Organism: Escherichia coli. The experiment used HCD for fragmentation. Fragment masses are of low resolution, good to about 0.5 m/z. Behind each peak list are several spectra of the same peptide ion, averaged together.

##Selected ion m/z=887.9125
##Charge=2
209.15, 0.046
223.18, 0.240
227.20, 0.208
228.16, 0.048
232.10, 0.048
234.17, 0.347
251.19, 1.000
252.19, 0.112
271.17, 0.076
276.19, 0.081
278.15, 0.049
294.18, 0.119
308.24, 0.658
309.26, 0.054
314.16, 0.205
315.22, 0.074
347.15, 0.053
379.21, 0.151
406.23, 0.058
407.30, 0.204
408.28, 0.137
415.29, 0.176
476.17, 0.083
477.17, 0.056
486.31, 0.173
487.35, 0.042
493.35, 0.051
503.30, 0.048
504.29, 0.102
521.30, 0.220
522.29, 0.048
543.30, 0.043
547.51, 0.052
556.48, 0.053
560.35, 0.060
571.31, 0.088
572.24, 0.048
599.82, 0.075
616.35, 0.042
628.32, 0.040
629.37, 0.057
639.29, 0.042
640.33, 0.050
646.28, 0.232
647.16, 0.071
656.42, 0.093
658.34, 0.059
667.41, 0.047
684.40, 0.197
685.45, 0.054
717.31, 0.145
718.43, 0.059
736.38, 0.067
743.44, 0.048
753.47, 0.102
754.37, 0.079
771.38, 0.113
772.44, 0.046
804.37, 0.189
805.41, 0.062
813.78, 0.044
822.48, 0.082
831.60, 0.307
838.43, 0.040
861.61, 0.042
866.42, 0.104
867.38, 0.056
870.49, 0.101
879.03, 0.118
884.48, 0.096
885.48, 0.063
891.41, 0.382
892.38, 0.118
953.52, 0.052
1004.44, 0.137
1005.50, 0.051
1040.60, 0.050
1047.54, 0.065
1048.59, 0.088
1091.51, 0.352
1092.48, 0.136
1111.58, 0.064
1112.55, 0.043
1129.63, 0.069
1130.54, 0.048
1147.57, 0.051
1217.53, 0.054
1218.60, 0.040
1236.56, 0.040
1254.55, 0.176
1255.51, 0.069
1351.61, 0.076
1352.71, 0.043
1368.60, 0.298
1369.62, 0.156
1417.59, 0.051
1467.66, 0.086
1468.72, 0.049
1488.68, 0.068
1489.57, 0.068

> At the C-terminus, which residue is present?
Histidine (H)

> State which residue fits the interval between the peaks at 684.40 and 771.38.
The residue mass of serine (S) is 87.03, which matches the gap of 86.98.

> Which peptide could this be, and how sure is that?
IHGVNYSISSAC[Carbamidomethyl]ATSAH
ID confidence: 99%

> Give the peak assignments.
227.20 [y2], 314.16 [y3], 415.29 [y4], 486.31 [y5], 646.28 [y6], 717.31 [y7], 804.37 [y8], 891.41 [y9], 1004.44 [y10], 1091.51 [y11], 1254.55 [y12], 1368.60 [y13], 1467.66 [y14], 831.60 [y16(2+)], 251.19 [b2], 308.24 [b3], 407.30 [b4], 521.30 [b5], 684.40 [b6], 771.38 [b7], 884.48 [b8], 1129.63 [b11], 209.15 [y2-H2O], 628.32 [y6-H2O], 1236.56 [y12-H2O], 1351.61 [y13-NH3], 822.48 [y16-H2O(2+)], 503.30 [b5-H2O], 504.29 [b5-NH3], 667.41 [b6-NH3], 753.47 [b7-H2O], 866.42 [b8-H2O], 953.52 [b9-H2O], 1040.60 [b10-H2O], 1111.58 [b11-H2O], 223.18 [a2], 379.21 [a4], 493.35 [a5], 656.42 [a6], 743.44 [a7], 879.03 [parent-H2O(2+)], 487.35 [y5 iso1], 522.29 [b5 iso1], 647.16 [y6 iso1], 685.45 [b6 iso1], 718.43 [y7 iso1], 772.44 [b7 iso1], 805.41 [y8 iso1], 885.48 [b8 iso1], 892.38 [y9 iso1], 1005.50 [y10 iso1], 1092.48 [y11 iso1], 1130.54 [b11 iso1], 1255.51 [y12 iso1], 1352.71 [y13-NH3 iso1], 1369.62 [y13 iso1], 1468.72 [y14 iso1]

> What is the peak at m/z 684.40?
The peak at m/z 684.40 is the ion b6, which here means the first 6 residues (IHGVNY), charge 1+.

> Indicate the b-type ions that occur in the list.
b2, b3, b4, b5, b6, b7, b8 and b11.

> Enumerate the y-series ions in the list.
y2, y3, y4, y5, y6, y7, y8, y9, y10, y11, y12, y13, y14 and y16.

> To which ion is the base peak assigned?
m/z 251.19 represents b2, namely the first 2 residues (IH), charge 1+.